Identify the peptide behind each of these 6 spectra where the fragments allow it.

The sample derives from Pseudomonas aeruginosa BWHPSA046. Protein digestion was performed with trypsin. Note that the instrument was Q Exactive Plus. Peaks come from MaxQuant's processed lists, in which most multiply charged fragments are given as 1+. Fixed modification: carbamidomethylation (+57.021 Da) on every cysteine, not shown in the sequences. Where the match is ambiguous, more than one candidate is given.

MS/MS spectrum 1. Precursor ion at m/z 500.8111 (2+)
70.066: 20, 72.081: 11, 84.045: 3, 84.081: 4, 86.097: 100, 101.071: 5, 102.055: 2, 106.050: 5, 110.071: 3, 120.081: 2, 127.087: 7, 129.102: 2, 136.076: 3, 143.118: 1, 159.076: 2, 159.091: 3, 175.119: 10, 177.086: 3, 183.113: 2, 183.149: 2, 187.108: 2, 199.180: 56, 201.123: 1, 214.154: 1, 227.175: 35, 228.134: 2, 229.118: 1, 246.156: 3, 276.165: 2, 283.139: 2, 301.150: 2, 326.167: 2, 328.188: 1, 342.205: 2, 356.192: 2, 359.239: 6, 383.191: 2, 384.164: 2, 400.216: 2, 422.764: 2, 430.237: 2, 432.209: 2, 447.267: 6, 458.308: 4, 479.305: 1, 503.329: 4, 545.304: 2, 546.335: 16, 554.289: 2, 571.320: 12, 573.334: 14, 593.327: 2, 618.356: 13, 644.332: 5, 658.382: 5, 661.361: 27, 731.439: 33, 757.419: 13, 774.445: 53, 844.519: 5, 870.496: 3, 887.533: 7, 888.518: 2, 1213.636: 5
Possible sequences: {"ILLDVK[+43.0058]TR": "90%"}
Identified fragments:
70.066: 20 (?), 72.081: 11 (Imm-V), 84.045: 3 (?), 84.081: 4 (?), 86.097: 100 (Imm-L/I), 101.071: 5 (?), 102.055: 2 (?), 106.050: 5 (?), 110.071: 3 (?), 120.081: 2 (?), 127.087: 7 (?), 129.102: 2 (?), 136.076: 3 (?), 143.118: 1 (?), 159.076: 2 (?), 159.091: 3 (?), 175.119: 10 (y1), 177.086: 3 (?), 183.113: 2 (?), 183.149: 2 (?), 187.108: 2 (?), 199.180: 56 (a2), 201.123: 1 (internal LD-CO), 214.154: 1 (?), 227.175: 35 (b2), 228.134: 2 (?), 229.118: 1 (internal LD), 246.156: 3 (?), 276.165: 2 (y2), 283.139: 2 (?), 301.150: 2 (?), 326.167: 2 (?), 328.188: 1 (internal LDV), 342.205: 2 (?), 356.192: 2 (?), 359.239: 6 (?), 383.191: 2 (?), 384.164: 2 (?), 400.216: 2 (?), 422.764: 2 (?), 430.237: 2 (y3-NH3), 432.209: 2 (?), 447.267: 6 (y3), 458.308: 4 (?), 479.305: 1 (?), 503.329: 4 (?), 545.304: 2 (?), 546.335: 16 (y4), 554.289: 2 (?), 571.320: 12 (?), 573.334: 14 (?), 593.327: 2 (?), 618.356: 13 (?), 644.332: 5 (y5-NH3), 658.382: 5 (?), 661.361: 27 (y5), 731.439: 33 (?), 757.419: 13 (y6-NH3), 774.445: 53 (y6), 844.519: 5 (?), 870.496: 3 (y7-NH3), 887.533: 7 (y7), 888.518: 2 (?), 1213.636: 5 (?)

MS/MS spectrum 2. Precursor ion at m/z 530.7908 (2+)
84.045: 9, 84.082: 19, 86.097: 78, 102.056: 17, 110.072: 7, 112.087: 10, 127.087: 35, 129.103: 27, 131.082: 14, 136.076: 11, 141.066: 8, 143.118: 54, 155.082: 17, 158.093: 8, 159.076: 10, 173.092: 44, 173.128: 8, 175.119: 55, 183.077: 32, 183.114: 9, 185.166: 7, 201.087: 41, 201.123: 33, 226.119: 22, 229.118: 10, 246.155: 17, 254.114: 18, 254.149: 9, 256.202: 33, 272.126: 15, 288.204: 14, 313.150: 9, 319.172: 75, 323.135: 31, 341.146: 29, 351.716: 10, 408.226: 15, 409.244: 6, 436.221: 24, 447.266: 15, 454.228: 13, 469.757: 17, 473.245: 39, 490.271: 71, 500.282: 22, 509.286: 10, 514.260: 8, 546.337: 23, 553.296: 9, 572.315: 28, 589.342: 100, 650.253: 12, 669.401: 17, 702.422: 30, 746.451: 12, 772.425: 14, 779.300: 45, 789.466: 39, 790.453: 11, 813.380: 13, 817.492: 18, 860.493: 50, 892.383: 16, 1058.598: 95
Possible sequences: {"EAASLVK[+43.0058]GSR": "90%"}
Identified fragments:
84.045: 9 (Imm-E-H2O), 84.082: 19 (?), 86.097: 78 (Imm-L/I), 102.056: 17 (a1), 110.072: 7 (?), 112.087: 10 (Imm-R-NH3), 127.087: 35 (?), 129.103: 27 (?), 131.082: 14 (internal AS-CO), 136.076: 11 (?), 141.066: 8 (internal AS-H2O), 143.118: 54 (?), 155.082: 17 (?), 158.093: 8 (y1-NH3), 159.076: 10 (internal AS), 173.092: 44 (a2), 173.128: 8 (internal SL-CO), 175.119: 55 (y1), 183.077: 32 (b2-H2O), 183.114: 9 (internal SL-H2O), 185.166: 7 (?), 201.087: 41 (b2), 201.123: 33 (internal SL), 226.119: 22 (?), 229.118: 10 (?), 246.155: 17 (?), 254.114: 18 (b3-H2O), 254.149: 9 (?), 256.202: 33 (?), 272.126: 15 (b3), 288.204: 14 (?), 313.150: 9 (?), 319.172: 75 (y3), 323.135: 31 (?), 341.146: 29 (b4-H2O), 351.716: 10 (y6 2+), 408.226: 15 (?), 409.244: 6 (?), 436.221: 24 (?), 447.266: 15 (?), 454.228: 13 (b5-H2O), 469.757: 17 (?), 473.245: 39 (y4-NH3), 490.271: 71 (y4), 500.282: 22 (?), 509.286: 10 (?), 514.260: 8 (?), 546.337: 23 (?), 553.296: 9 (b6-H2O), 572.315: 28 (y5-NH3), 589.342: 100 (y5), 650.253: 12 (?), 669.401: 17 (?), 702.422: 30 (y6), 746.451: 12 (?), 772.425: 14 (y7-NH3), 779.300: 45 (?), 789.466: 39 (y7), 790.453: 11 (?), 813.380: 13 (?), 817.492: 18 (?), 860.493: 50 (y8), 892.383: 16 (?), 1058.598: 95 (?)

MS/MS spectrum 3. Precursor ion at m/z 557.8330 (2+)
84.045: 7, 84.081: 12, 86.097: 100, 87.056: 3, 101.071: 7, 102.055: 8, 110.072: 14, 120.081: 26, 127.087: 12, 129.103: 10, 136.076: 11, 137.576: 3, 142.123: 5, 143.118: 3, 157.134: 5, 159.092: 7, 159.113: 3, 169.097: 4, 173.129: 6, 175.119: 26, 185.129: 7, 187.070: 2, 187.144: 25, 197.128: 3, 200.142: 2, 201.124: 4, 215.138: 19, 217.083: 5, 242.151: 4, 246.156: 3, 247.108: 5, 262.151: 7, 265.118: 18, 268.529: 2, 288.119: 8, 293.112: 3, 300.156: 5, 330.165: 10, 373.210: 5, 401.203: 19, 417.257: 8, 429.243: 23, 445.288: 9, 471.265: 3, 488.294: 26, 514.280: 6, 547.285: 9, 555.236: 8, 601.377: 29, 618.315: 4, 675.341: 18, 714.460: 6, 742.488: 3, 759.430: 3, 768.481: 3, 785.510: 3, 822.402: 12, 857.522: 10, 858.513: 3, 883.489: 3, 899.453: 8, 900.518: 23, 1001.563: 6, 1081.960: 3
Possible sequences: {"IESALKGGLAR": "95%"}
Identified fragments:
84.045: 7 (Imm-E-H2O), 84.081: 12 (Imm-K-NH3), 86.097: 100 (Imm-L/I), 87.056: 3 (?), 101.071: 7 (?), 102.055: 8 (Imm-E), 110.072: 14 (?), 120.081: 26 (?), 127.087: 12 (?), 129.103: 10 (?), 136.076: 11 (?), 137.576: 3 (?), 142.123: 5 (?), 143.118: 3 (?), 157.134: 5 (?), 159.092: 7 (?), 159.113: 3 (?), 169.097: 4 (?), 173.129: 6 (?), 175.119: 26 (y1), 185.129: 7 (?), 187.070: 2 (?), 187.144: 25 (?), 197.128: 3 (?), 200.142: 2 (?), 201.124: 4 (?), 215.138: 19 (a2), 217.083: 5 (?), 242.151: 4 (internal GLA), 246.156: 3 (y2), 247.108: 5 (?), 262.151: 7 (?), 265.118: 18 (?), 268.529: 2 (?), 288.119: 8 (internal ESA), 293.112: 3 (?), 300.156: 5 (?), 330.165: 10 (b3), 373.210: 5 (a4), 401.203: 19 (b4), 417.257: 8 (?), 429.243: 23 (?), 445.288: 9 (?), 471.265: 3 (?), 488.294: 26 (?), 514.280: 6 (b5), 547.285: 9 (?), 555.236: 8 (?), 601.377: 29 (y6), 618.315: 4 (?), 675.341: 18 (?), 714.460: 6 (y7), 742.488: 3 (?), 759.430: 3 (?), 768.481: 3 (?), 785.510: 3 (?), 822.402: 12 (?), 857.522: 10 (?), 858.513: 3 (?), 883.489: 3 (?), 899.453: 8 (?), 900.518: 23 (?), 1001.563: 6 (y10), 1081.960: 3 (?)

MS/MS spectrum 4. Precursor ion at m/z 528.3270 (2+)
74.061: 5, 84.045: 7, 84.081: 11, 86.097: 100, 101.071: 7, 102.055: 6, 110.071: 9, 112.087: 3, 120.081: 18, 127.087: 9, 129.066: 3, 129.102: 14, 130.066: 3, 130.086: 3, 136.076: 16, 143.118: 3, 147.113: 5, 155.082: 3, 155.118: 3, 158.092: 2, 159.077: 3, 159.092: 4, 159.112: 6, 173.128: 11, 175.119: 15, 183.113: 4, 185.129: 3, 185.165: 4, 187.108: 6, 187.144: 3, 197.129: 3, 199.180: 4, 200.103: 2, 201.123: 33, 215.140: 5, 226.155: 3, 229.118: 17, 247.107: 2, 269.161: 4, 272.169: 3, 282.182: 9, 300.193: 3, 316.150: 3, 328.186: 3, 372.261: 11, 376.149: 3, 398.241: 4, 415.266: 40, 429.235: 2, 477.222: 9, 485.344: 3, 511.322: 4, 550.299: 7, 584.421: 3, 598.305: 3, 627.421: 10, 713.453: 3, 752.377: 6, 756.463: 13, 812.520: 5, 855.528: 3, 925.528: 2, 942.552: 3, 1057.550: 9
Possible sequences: {"LSVEVLPK[+43.0058]K": "90%"}
Identified fragments:
74.061: 5 (?), 84.045: 7 (Imm-E-H2O), 84.081: 11 (Imm-K-NH3), 86.097: 100 (Imm-L/I), 101.071: 7 (?), 102.055: 6 (Imm-E), 110.071: 9 (?), 112.087: 3 (?), 120.081: 18 (?), 127.087: 9 (?), 129.066: 3 (?), 129.102: 14 (y1-H2O), 130.066: 3 (?), 130.086: 3 (y1-NH3), 136.076: 16 (?), 143.118: 3 (?), 147.113: 5 (y1), 155.082: 3 (?), 155.118: 3 (?), 158.092: 2 (?), 159.077: 3 (?), 159.092: 4 (?), 159.112: 6 (internal SV-CO), 173.128: 11 (a2), 175.119: 15 (?), 183.113: 4 (b2-H2O), 185.129: 3 (?), 185.165: 4 (?), 187.108: 6 (internal SV), 187.144: 3 (?), 197.129: 3 (?), 199.180: 4 (?), 200.103: 2 (?), 201.123: 33 (b2), 215.140: 5 (?), 226.155: 3 (?), 229.118: 17 (internal VE), 247.107: 2 (?), 269.161: 4 (internal PK[+43.0058]), 272.169: 3 (?), 282.182: 9 (b3-H2O), 300.193: 3 (b3), 316.150: 3 (internal SVE), 328.186: 3 (internal VEV), 372.261: 11 (?), 376.149: 3 (?), 398.241: 4 (y3-NH3), 415.266: 40 (y3), 429.235: 2 (b4), 477.222: 9 (?), 485.344: 3 (?), 511.322: 4 (y4-NH3), 550.299: 7 (?), 584.421: 3 (?), 598.305: 3 (?), 627.421: 10 (y5), 713.453: 3 (?), 752.377: 6 (?), 756.463: 13 (y6), 812.520: 5 (?), 855.528: 3 (y7), 925.528: 2 (y8-NH3), 942.552: 3 (y8), 1057.550: 9 (?)

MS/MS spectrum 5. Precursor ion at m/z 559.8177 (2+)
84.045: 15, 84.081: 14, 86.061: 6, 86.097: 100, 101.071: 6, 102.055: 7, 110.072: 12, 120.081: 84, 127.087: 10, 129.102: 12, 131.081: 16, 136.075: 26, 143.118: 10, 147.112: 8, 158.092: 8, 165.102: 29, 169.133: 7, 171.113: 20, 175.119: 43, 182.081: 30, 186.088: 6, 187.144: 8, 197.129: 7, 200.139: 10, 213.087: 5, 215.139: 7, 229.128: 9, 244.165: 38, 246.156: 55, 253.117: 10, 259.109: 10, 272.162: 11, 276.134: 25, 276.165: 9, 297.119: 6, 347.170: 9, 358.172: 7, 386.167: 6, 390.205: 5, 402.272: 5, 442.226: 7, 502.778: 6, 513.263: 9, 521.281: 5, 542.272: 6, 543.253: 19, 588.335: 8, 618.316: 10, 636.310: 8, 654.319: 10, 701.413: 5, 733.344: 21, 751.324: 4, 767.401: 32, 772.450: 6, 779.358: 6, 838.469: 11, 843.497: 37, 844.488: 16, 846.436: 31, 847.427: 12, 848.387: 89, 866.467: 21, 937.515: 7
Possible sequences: {"FQAALADAIAK": "70%"}
Identified fragments:
84.045: 15 (Imm-Q-NH3), 84.081: 14 (Imm-K-NH3), 86.061: 6 (?), 86.097: 100 (Imm-L/I), 101.071: 6 (Imm-Q), 102.055: 7 (?), 110.072: 12 (?), 120.081: 84 (Imm-F), 127.087: 10 (?), 129.102: 12 (y1-H2O), 131.081: 16 (?), 136.075: 26 (?), 143.118: 10 (?), 147.112: 8 (y1), 158.092: 8 (?), 165.102: 29 (?), 169.133: 7 (?), 171.113: 20 (?), 175.119: 43 (?), 182.081: 30 (?), 186.088: 6 (?), 187.144: 8 (?), 197.129: 7 (?), 200.139: 10 (y2-H2O), 213.087: 5 (?), 215.139: 7 (?), 229.128: 9 (?), 244.165: 38 (?), 246.156: 55 (?), 253.117: 10 (?), 259.109: 10 (b2-NH3), 272.162: 11 (?), 276.134: 25 (b2), 276.165: 9 (?), 297.119: 6 (?), 347.170: 9 (b3), 358.172: 7 (?), 386.167: 6 (?), 390.205: 5 (?), 402.272: 5 (y4), 442.226: 7 (?), 502.778: 6 (?), 513.263: 9 (?), 521.281: 5 (?), 542.272: 6 (?), 543.253: 19 (?), 588.335: 8 (y6), 618.316: 10 (?), 636.310: 8 (?), 654.319: 10 (?), 701.413: 5 (y7), 733.344: 21 (?), 751.324: 4 (?), 767.401: 32 (?), 772.450: 6 (y8), 779.358: 6 (?), 838.469: 11 (?), 843.497: 37 (y9), 844.488: 16 (?), 846.436: 31 (?), 847.427: 12 (?), 848.387: 89 (?), 866.467: 21 (?), 937.515: 7 (?)

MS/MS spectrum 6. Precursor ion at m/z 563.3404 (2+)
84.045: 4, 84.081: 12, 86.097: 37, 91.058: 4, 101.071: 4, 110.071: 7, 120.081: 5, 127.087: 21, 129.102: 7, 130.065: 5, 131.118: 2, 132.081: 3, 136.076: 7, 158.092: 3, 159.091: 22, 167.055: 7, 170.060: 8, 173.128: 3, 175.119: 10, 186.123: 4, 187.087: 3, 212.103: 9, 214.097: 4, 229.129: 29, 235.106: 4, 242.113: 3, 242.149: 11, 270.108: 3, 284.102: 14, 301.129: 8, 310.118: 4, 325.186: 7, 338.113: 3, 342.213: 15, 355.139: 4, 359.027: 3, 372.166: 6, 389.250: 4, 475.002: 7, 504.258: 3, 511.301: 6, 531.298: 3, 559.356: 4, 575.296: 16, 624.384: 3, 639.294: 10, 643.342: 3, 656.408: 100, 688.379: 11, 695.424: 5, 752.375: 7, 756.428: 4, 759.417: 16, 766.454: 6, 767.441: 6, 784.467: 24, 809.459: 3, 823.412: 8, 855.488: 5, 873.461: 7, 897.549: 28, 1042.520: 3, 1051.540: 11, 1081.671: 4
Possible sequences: {"GK[+43.0058]LQPGITLR": "80%", "[+43.0058]-GKLQPGITLR": "10%"}
The site of the modification is ambiguous.
Identified fragments, assuming the first:
84.045: 4 (Imm-Q-NH3), 84.081: 12 (?), 86.097: 37 (Imm-L/I), 91.058: 4 (?), 101.071: 4 (Imm-Q), 110.071: 7 (?), 120.081: 5 (?), 127.087: 21 (?), 129.102: 7 (?), 130.065: 5 (?), 131.118: 2 (?), 132.081: 3 (?), 136.076: 7 (?), 158.092: 3 (y1-NH3), 159.091: 22 (?), 167.055: 7 (?), 170.060: 8 (?), 173.128: 3 (?), 175.119: 10 (y1), 186.123: 4 (?), 187.087: 3 (?), 212.103: 9 (b2-NH3), 214.097: 4 (?), 229.129: 29 (b2), 235.106: 4 (?), 242.113: 3 (?), 242.149: 11 (internal LQ), 270.108: 3 (?), 284.102: 14 (?), 301.129: 8 (?), 310.118: 4 (?), 325.186: 7 (b3-NH3), 338.113: 3 (?), 342.213: 15 (b3), 355.139: 4 (?), 359.027: 3 (?), 372.166: 6 (?), 389.250: 4 (y3), 475.002: 7 (?), 504.258: 3 (?), 511.301: 6 (?), 531.298: 3 (?), 559.356: 4 (y5), 575.296: 16 (?), 624.384: 3 (?), 639.294: 10 (?), 643.342: 3 (?), 656.408: 100 (y6), 688.379: 11 (?), 695.424: 5 (?), 752.375: 7 (?), 756.428: 4 (?), 759.417: 16 (?), 766.454: 6 (y7-H2O), 767.441: 6 (y7-NH3), 784.467: 24 (y7), 809.459: 3 (?), 823.412: 8 (?), 855.488: 5 (?), 873.461: 7 (?), 897.549: 28 (y8), 1042.520: 3 (?), 1051.540: 11 (?), 1081.671: 4 (?)